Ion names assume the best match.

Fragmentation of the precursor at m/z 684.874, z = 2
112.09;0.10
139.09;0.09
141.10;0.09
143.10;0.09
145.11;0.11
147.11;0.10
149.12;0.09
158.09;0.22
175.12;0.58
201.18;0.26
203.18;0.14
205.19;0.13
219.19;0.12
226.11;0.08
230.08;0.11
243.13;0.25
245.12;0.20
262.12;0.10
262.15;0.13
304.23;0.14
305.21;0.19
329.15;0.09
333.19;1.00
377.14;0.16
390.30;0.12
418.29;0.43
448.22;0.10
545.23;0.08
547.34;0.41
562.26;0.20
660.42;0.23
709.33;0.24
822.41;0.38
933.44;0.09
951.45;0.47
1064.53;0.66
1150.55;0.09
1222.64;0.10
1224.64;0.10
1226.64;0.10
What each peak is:
175.12,y1 +R
262.15,y2 +S
333.19,y3 +A
448.22,y4 +D
562.26,y5 +N
709.33,y6 +F
822.41,y7 +L
951.45,y8 +E
418.29,b1 +(itraq8)-I
547.34,b2 +E
660.42,b3 +L
158.09,y1-NH3
245.12,y2-NH3
545.23,y5-NH3
933.44,y8-H2O
390.30,a1
230.08,internal ND
243.13,internal EL
262.12,internal FN
377.14,internal FND
112.09,immonium R-NH3
Plausible peptides:
#1 (itraq8)-IELFNDASR, 99%
PTMs: an iTRAQ 8-plex tag on the N-terminus; Formula: C53[13C]7H97N16[15N]O19; Monoisotopic mass: 1367.7352 Da; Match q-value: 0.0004; Protein match: Pyruvate kinase (PTTT1_LOCUS31944, A0A8J9SCH0); Residues: 49-57; Species: Phaeodactylum tricornutum; Neutral mass: 1367.733 Da; Order not fixed by the main ion series: none

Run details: Species: Phaeodactylum tricornutum. The sample: material: cells. Enzymatic digestion was performed using trypsin. These spectra were measured on LTQ Orbitrap Velos.